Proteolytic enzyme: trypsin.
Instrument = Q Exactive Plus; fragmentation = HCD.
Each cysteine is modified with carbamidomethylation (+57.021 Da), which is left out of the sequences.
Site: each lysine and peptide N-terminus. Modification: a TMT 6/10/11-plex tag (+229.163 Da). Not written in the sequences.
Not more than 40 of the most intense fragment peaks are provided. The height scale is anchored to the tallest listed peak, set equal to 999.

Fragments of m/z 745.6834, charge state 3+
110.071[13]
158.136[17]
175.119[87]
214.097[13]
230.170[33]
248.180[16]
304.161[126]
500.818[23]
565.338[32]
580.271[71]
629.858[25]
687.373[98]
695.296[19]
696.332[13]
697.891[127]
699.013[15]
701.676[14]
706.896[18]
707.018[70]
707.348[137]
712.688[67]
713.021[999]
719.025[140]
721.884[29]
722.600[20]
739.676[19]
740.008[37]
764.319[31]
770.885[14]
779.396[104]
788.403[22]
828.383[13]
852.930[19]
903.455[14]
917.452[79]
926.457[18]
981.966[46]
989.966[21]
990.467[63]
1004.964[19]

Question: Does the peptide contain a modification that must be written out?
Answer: Yes, it bears phosphorylation on S8.

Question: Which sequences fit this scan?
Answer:
1. RKQEEEDS(+79.97)DFEER - very high, 99%

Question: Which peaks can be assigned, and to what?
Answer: 713.021: precursor-H3PO4+++ | 304.161: y2 | 779.396: b9-H3PO4++ | 687.373: b7++ | 175.119: y1 | 917.452: b11-H3PO4++ | 580.271: y4 | 981.966: b12-H3PO4++ | 740.008: precursor-NH3+++ | 230.170: intact tag | 565.338: b5++ | 764.319: y6-H3PO4 | 721.884: b8-H3PO4++ | 629.858: b6++ | 500.818: b4++ | 739.676: precursor-H2O+++ | 695.296: y5 | 852.930: b10-H3PO4++ | 828.383: b9++

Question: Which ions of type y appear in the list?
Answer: y1, y2, y4 and y5.

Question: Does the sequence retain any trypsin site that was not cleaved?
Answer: 2 missed: after R1 and K2.

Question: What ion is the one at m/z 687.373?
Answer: m/z 687.373: b7++, the first 7 residues (RKQEEED), charge 2+.

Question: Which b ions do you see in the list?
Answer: b4, b5, b6, b7 and b9.